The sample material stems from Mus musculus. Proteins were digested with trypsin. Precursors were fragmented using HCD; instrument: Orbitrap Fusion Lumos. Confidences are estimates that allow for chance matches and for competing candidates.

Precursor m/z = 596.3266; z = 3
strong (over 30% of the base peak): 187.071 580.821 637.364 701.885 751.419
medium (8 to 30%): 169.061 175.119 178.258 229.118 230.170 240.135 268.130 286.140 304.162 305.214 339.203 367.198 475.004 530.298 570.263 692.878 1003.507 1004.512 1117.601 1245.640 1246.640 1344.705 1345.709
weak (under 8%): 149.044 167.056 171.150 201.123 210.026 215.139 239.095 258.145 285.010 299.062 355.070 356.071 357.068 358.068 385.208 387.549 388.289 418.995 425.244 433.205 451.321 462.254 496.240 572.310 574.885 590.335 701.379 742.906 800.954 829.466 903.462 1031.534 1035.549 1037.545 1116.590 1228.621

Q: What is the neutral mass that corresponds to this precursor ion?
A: Applying (m/z − 1.00728) × 3 yields 1785.958 Da.

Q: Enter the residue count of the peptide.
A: The peptide is 13 residues long.

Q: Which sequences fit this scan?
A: EGVVEITGK[TMTpro]HEER (firm)

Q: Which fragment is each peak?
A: [(175.119, "y1"), (304.162, "y2"), (433.205, "y3"), (570.263, "y4"), (530.298, "y6 2+"), (580.821, "y7 2+"), (637.364, "y8 2+"), (701.885, "y9 2+"), (751.419, "y10 2+"), (800.954, "y11 2+"), (829.466, "y12 2+"), (187.071, "b2"), (286.140, "b3"), (385.208, "b4"), (572.310, "y7-NH3 2+"), (692.878, "y9-H2O 2+"), (742.906, "y10-NH3 2+"), (169.061, "b2-H2O"), (268.130, "b3-H2O"), (367.198, "b4-H2O"), (496.240, "b5-H2O"), (258.145, "a3"), (201.123, "internal VE-CO"), (215.139, "internal IT"), (229.118, "internal VE"), (305.214, "cleaved tag")]

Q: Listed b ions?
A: b2, b3 and b4.

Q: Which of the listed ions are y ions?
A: y1, y2, y3, y4, y6, y7, y8, y9, y10, y11 and y12.

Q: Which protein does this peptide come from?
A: Heat shock protein beta-1 (Hspb1, P14602), residues 119 to 131.